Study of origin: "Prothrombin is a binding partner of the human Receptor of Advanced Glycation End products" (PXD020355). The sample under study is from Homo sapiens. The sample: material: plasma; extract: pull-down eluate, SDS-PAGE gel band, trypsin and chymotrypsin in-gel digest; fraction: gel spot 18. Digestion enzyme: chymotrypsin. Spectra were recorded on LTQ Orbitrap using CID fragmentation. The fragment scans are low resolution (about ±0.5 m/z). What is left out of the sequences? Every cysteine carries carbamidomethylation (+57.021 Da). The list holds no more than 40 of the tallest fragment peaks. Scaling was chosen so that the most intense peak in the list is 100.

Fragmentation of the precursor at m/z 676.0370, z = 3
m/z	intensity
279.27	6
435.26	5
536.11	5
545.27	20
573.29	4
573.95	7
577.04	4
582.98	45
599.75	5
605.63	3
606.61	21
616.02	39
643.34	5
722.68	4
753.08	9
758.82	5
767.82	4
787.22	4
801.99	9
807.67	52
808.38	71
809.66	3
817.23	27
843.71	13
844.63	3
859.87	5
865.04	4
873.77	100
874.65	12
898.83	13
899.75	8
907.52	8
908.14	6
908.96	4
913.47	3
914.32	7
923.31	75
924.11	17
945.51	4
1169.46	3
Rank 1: VLQIEKEGAIHREELVY
Estimated confidence: 0.99
Modified residues: none
Monoisotopic mass: 2025.0895 Da
Mass error: -0.2 ppm
Matched intensity: 66%
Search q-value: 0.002
Neutral mass: 2025.089 Da
Peptide ends: one end was not made by the enzyme
Interpreted peaks: 808.38 (y6) | 945.51 (y7) | 722.68 (y12++) | 787.22 (y13++) | 843.71 (y14++) | 907.52 (y15++) | 817.23 (b14++) | 545.27 (b14+++) | 873.77 (b15++) | 582.98 (b15+++) | 923.31 (b16++) | 616.02 (b16+++) | 898.83 (y15-H2O++ or y15-NH3++)